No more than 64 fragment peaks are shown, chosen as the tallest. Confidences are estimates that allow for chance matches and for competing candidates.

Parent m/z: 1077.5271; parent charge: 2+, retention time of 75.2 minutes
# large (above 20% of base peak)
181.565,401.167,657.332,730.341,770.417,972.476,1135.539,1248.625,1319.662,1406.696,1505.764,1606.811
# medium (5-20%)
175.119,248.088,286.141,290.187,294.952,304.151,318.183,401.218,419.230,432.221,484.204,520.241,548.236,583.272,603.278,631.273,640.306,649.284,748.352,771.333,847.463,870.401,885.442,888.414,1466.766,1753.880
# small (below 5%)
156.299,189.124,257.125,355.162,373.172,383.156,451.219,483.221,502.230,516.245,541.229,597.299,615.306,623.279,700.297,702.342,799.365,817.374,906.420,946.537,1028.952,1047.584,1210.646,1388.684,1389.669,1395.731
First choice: NDK[Carbamyl]FTVSAIYSDLPQQER
Confidence: 0.90
Modified residues: carbamylation on K3; Precursor error: +0.3 ppm; Explained intensity: 63%; Bonds covered: 13 of 17; Protein match: ATP-dependent RNA helicase eIF4A (TIF1, P10081); Species: Saccharomyces cerevisiae; Precursor neutral mass: 2153.040 Da
What each peak is: 175.119 is y1, 257.125 is int. QQ, 432.221 is y3, 483.221 is int. PQQE, 640.306 is y5-NH3, 657.332 is y5, 770.417 is y6, 885.442 is y7, 888.414 is b8-H2O, 972.476 is y8, 1135.539 is y9, 1248.625 is y10, 1319.662 is y11, 1388.684 is y12-H2O, 1389.669 is y12-NH3, 1406.696 is y12, 1505.764 is y13, 1606.811 is y14, 1753.880 is y15

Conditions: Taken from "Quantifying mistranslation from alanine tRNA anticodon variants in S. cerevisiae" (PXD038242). The sample originates from Saccharomyces cerevisiae. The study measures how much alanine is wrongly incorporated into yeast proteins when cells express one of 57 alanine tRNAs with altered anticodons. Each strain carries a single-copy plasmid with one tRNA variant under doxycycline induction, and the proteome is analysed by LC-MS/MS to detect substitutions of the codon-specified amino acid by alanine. Experimental condition: material: cells; medium: medium lacking leucine and uracil. Proteolysis was carried out with trypsin. MS2 spectra: HCD, acquired on Orbitrap Eclipse.